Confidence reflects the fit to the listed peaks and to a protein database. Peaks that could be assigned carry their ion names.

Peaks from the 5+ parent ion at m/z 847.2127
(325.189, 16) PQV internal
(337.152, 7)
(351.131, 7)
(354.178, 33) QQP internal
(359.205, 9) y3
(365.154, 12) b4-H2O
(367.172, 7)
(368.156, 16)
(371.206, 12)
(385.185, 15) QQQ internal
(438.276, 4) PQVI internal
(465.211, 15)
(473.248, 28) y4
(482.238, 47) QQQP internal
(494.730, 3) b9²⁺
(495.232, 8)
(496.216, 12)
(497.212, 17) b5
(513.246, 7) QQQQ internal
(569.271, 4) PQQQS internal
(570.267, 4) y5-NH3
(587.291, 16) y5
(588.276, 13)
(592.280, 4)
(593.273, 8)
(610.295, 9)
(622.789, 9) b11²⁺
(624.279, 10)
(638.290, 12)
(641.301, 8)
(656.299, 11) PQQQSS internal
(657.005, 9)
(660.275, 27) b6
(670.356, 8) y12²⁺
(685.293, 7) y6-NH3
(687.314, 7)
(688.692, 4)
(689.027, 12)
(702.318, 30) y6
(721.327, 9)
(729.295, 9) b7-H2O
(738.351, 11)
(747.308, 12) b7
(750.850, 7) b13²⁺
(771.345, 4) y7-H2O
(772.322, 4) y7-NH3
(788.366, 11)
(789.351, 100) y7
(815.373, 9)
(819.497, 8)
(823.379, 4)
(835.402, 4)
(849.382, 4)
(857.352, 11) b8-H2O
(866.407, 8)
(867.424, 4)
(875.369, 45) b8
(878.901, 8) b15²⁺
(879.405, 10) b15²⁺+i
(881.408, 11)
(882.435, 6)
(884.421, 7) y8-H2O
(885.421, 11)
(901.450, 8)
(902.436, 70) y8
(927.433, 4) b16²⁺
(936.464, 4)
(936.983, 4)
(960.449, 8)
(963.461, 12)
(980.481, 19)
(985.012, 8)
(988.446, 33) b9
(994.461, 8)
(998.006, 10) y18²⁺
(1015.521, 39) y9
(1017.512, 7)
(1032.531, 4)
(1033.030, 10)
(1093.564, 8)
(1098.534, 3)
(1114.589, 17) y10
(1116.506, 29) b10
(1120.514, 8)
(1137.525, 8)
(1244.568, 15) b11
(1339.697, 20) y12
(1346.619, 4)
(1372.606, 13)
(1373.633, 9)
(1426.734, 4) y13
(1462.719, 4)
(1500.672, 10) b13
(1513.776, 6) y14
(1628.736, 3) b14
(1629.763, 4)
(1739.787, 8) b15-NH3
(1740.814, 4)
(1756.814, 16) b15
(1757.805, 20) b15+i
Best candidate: HGSTNYSQLQQQQQQPQQQPQQQSSPQVIISN[Deamidated]NNSPR [about even, 60%]; or HGSTNYSQLQQQQQQPQQQPQQQSSPQVIISNN[Deamidated]NSPR [less likely, 35%]
Organism: Dictyostelium discoideum

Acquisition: Source organism: Dictyostelium discoideum. Digest: trypsin. Spectra were acquired by HCD fragmentation; the instrument was Q Exactive.